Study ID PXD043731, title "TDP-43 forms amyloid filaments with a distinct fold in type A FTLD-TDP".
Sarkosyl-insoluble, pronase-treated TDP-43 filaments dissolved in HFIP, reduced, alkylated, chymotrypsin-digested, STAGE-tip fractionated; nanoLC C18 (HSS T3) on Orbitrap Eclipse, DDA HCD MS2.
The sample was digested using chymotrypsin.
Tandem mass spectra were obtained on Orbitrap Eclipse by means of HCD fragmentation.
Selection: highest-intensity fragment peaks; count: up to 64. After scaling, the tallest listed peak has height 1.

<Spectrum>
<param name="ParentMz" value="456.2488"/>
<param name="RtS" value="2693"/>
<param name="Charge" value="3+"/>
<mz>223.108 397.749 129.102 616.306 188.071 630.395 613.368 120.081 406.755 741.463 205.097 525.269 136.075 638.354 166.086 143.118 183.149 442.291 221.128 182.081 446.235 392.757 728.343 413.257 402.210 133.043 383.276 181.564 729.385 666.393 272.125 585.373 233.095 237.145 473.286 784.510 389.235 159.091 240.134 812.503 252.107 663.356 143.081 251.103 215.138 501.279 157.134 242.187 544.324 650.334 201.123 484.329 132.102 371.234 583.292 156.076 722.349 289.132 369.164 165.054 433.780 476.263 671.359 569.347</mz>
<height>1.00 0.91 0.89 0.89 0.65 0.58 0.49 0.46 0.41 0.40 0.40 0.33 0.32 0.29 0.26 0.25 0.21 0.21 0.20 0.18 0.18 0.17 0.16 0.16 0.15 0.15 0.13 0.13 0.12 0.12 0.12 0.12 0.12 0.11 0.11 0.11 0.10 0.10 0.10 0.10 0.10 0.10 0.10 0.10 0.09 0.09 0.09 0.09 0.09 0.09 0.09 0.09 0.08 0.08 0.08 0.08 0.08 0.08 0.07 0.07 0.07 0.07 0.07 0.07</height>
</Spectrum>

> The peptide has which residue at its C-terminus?
Tyrosine, i.e. Y.

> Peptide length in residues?
Peptide length = 13 residues.

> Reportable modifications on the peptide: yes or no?
No modification to report.

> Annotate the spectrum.
182.081 [y1], 525.269 [y5], 638.354 [y6], 402.210 [b4], 501.279 [b5], 616.306 [b6], 729.385 [b7], 473.286 [a5], 136.075 [Y immonium]

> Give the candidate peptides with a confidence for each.
GRTSVDIIKTGGY - 99%